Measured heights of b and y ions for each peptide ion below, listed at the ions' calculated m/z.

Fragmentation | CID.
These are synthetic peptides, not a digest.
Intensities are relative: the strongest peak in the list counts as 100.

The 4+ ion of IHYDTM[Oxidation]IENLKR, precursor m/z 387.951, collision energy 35
> 126.079 1 b2^2
> 139.438 1 y3^3
> 152.111 1 y2^2
> 175.119 12 y1
> 177.452 1 y4^3
> 207.610 3 b3^2
> 208.653 1 y3^2
> 220.466 1 y5^3
> 251.150 9 b2
> 258.161 7 y6^3
> 265.674 16 y4^2
> 303.214 9 y2
> 307.173 28 y7^3
> 330.195 46 y5^2
> 340.855 100 y8^3
> 379.197 59 y9^3
> 386.737 1 y6^2
> 389.165 1 b6^2
> 414.214 4 b3
> 416.298 28 y3
> 433.552 5 y10^3
> 445.707 7 b7^2
> 460.255 38 y7^2
> 479.238 9 y11^3
> 510.229 7 b8^2
> 529.241 27 b4
> 530.341 44 y4
> 567.250 1 b9^2
> 568.292 4 y9^2
> 630.288 9 b5
> 649.824 1 y10^2
> 659.383 8 y5
> 718.354 1 y11^2
> 772.468 1 y6
> 777.324 4 b6
> 890.408 1 b7
> 919.503 1 y7

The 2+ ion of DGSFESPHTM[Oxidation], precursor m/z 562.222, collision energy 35
> 166.053 2 y1
> 173.056 2 b2
> 260.088 8 b3
> 267.101 3 y2
> 294.626 1 y5^2
> 359.147 2 y6^2
> 404.160 12 y3
> 407.156 13 b4
> 429.175 1 b8^2
> 432.681 7 y7^2
> 479.699 7 b9^2
> 501.213 49 y4
> 504.708 19 y9^2
> 536.199 38 b5
> 588.245 100 y5
> 623.231 16 b6
> 717.287 90 y6
> 720.284 12 b7
> 857.342 3 b8
> 864.356 31 y7
> 951.388 6 y8
> 958.390 3 b9
> 1008.409 2 y9

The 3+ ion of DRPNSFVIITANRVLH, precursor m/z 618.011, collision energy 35
> 185.098 1 b3^2
> 242.119 1 b4^2
> 269.161 3 y2
> 272.135 1 b2
> 285.635 1 b5^2
> 319.690 1 y5^2
> 355.209 1 y6^2
> 359.169 2 b6^2
> 368.229 1 y3
> 369.188 1 b3
> 405.733 4 y7^2
> 408.704 5 b7^2
> 462.275 4 y8^2
> 465.246 6 b8^2
> 483.231 1 b4
> 518.817 5 y9^2
> 521.788 3 b9^2
> 524.330 1 y4
> 568.351 2 y10^2
> 570.263 2 b5
> 572.311 5 b10^2
> 607.830 1 b11^2
> 638.373 8 y5
> 685.401 1 y12^2
> 709.410 11 y6
> 717.331 6 b6
> 742.902 6 b13^2
> 790.949 3 y14^2
> 792.436 24 b14^2
> 810.458 22 y7
> 816.400 17 b7
> 848.978 100 b15^2
> 869.000 1 y15^2
> 923.542 9 y8
> 929.484 13 b8
> 1036.626 3 y9
> 1042.568 2 b9
> 1135.695 1 y10
> 1143.616 1 b10
> 1214.653 1 b11
> 1282.763 1 y11
> 1328.696 1 b12
> 1369.795 1 y12

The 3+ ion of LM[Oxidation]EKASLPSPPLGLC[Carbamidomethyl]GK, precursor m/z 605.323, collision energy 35
> 204.134 1 y2
> 239.128 1 y4^2
> 261.127 4 b2
> 295.154 1 b5^2
> 324.181 1 y6^2
> 338.670 1 b6^2
> 364.165 2 y3
> 372.707 3 y7^2
> 390.169 1 b3
> 395.212 4 b7^2
> 421.234 100 y8^2
> 443.739 3 b8^2
> 464.750 3 y9^2
> 477.249 1 y4
> 487.255 16 b9^2
> 513.276 69 y10^2
> 518.264 2 b4
> 534.270 6 y5
> 535.781 8 b10^2
> 569.818 5 y11^2
> 584.308 8 b11^2
> 589.301 3 b5
> 613.334 1 y12^2
> 640.850 4 b12^2
> 647.354 3 y6
> 648.853 2 y13^2
> 669.360 1 b13^2
> 676.333 4 b6
> 744.407 36 y7
> 777.421 7 y15^2
> 789.417 49 b7
> 834.428 2 b16^2
> 841.460 25 y8
> 886.470 2 b8
> 928.492 6 y9
> 973.502 35 b9
> 1025.545 5 y10
> 1070.555 1 b10
> 1337.713 1 b13

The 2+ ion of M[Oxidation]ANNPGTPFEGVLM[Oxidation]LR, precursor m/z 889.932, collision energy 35
> 288.203 1 y2
> 333.123 1 b3
> 435.238 5 y3
> 447.166 14 b4
> 539.292 1 y9^2
> 544.218 1 b5
> 548.323 10 y4
> 601.240 8 b6
> 618.326 1 y11^2
> 647.391 2 y5
> 666.853 18 y12^2
> 702.288 29 b7
> 704.412 13 y6
> 723.874 8 y13^2
> 780.896 6 y14^2
> 799.340 1 b8
> 816.414 3 y15^2
> 833.455 9 y7
> 946.409 3 b9
> 980.523 2 y8
> 1075.451 4 b10
> 1077.576 100 y9
> 1132.473 2 b11
> 1178.624 9 y10
> 1231.541 4 b12
> 1235.645 7 y11
> 1332.698 57 y12
> 1344.625 3 b13
> 1446.741 6 y13
> 1491.661 2 b14
> 1560.784 1 y14
> 1604.745 3 b15
> 1631.821 1 y15